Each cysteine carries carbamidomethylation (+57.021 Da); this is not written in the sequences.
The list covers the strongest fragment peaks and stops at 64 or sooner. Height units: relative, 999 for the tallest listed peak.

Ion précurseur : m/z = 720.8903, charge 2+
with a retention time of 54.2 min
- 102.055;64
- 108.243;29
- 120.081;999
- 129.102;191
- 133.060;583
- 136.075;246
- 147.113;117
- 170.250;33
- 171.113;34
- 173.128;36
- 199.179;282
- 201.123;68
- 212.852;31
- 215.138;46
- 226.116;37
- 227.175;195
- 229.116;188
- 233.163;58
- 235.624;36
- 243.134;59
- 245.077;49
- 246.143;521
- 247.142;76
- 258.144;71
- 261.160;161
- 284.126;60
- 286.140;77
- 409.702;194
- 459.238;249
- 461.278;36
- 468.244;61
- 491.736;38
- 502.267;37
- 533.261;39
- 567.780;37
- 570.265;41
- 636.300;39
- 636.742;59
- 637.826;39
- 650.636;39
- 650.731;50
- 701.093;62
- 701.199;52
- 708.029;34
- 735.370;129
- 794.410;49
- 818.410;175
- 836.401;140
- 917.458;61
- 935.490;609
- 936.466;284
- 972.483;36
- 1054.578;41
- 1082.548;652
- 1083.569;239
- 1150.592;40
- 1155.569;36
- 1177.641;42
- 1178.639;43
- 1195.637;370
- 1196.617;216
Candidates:
1. KENTYVTVFLLN (99%)
Formula: C67H105N15O20; Theoretical neutral mass: 1439.7660 Da; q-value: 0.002; Source protein: RNA-binding protein Hfq (hfq, O31796); Location: 16-27; Organism: Bacillus subtilis; Measured neutral mass: 1439.766 Da; Specificity: one end was not made by the enzyme; Residues whose order the peaks leave open: K1-E2, N3-Y5
Peaks accounted for:
133.060 → y1
246.143 → y2
258.144 → b2
636.300 → b5
735.370 → b6
836.401 → b7
935.490 → b8
468.244 → b8^2
1082.548 → b9
1195.637 → b10
229.116 → y2-NH3
818.410 → b7-H2O
409.702 → b7-H2O^2
917.458 → b8-H2O
459.238 → b8-H2O^2
533.261 → b9-NH3^2
1177.641 → b10-H2O
173.128 → int. VT-CO
199.179 → int. LL-CO
201.123 → int. VT
227.175 → int. LL
233.163 → int. FL-CO
247.142 → int. VF
261.160 → int. FL
461.278 → int. TVFL
102.055 → imm(E)
120.081 → imm(F)
136.075 → imm(Y)
1178.639 → b10-H2O M+1

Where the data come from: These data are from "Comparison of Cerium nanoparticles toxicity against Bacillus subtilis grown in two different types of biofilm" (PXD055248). Sample from Bacillus subtilis. The sample was digested using trypsin. The experiment used Q Exactive as its mass spectrometer.